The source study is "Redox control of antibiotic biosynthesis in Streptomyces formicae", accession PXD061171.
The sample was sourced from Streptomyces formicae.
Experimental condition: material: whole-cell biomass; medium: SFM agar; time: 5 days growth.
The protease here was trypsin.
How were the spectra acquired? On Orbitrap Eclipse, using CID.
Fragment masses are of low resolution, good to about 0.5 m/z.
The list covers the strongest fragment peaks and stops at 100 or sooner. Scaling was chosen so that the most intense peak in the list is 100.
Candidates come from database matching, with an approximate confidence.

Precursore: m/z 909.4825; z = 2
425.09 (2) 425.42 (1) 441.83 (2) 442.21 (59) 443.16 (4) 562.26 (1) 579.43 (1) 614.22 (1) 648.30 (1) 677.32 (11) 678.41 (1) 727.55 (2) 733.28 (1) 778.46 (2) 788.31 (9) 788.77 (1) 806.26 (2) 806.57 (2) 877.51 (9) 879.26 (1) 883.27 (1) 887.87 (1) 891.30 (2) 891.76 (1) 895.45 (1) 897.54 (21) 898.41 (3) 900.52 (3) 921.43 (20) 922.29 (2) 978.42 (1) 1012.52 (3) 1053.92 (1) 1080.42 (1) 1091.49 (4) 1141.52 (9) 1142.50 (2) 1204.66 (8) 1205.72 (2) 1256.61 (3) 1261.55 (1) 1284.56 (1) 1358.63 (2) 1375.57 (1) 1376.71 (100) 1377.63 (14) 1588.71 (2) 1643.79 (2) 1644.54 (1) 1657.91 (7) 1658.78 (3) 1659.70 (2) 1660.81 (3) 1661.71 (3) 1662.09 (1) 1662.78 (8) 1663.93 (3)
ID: [TMTpro]-GSLDEDGLIGDPAVR
Reliability: 99%
Calculated mass: 1816.9491 Da
Share of listed intensity explained: 80%
From protein: NADPH:quinone oxidoreductase (KY5_5705, A0A291QH04)
Protein positions: 148-162
Stretches of unproven order: G1-L3, G10-D11, P12-V14
Ion assignments: 1376.71 -> b11; 442.21 -> y4; 897.54 -> y9; 921.43 -> b6; 1377.63 -> b11 iso1; 677.32 -> b4; 788.31 -> b5-H2O; 1141.52 -> y11; 1204.66 -> b9; 443.16 -> y4 iso1; 1091.49 -> b8; 898.41 -> y9 iso1; 900.52 -> p-H2O++; 1256.61 -> y12; 1012.52 -> y10; 1358.63 -> b11-H2O; 1643.79 -> b14; 425.09 -> y4-NH3; 806.26 -> b5; 1205.72 -> b9 iso1; 922.29 -> b6 iso1; 1142.50 -> y11 iso1; 678.41 -> b4 iso1; 978.42 -> b7